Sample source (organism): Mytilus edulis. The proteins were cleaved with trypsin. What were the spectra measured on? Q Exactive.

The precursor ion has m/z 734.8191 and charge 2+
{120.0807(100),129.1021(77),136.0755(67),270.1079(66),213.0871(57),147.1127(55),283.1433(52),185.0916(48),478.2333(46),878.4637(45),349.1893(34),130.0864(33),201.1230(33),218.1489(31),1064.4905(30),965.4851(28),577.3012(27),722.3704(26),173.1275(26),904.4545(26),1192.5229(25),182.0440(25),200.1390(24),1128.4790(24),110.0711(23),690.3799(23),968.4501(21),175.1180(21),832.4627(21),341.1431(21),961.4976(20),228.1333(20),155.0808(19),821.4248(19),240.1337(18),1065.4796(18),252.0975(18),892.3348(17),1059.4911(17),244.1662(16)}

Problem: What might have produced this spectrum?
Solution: DPGAC[Carbamidomethyl]M[Oxidation]MLVEMAK
Confidence: probable, 95%
Runners-up: none

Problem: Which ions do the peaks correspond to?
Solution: 147.1127 y1, 218.1489 y2, 349.1893 y3, 478.2333 y4, 577.3012 y5, 690.3799 y6, 821.4248 y7, 968.4501 y8, 1128.4790 y9, 213.0871 b2, 270.1079 b3, 341.1431 b4, 892.3348 b8, 129.1021 y1-18, 130.0864 y1-17, 200.1390 y2-18, 201.1230 y2-17, 1064.4905 y9-64, 252.0975 b3-18, 185.0916 a2, 155.0808 PG internal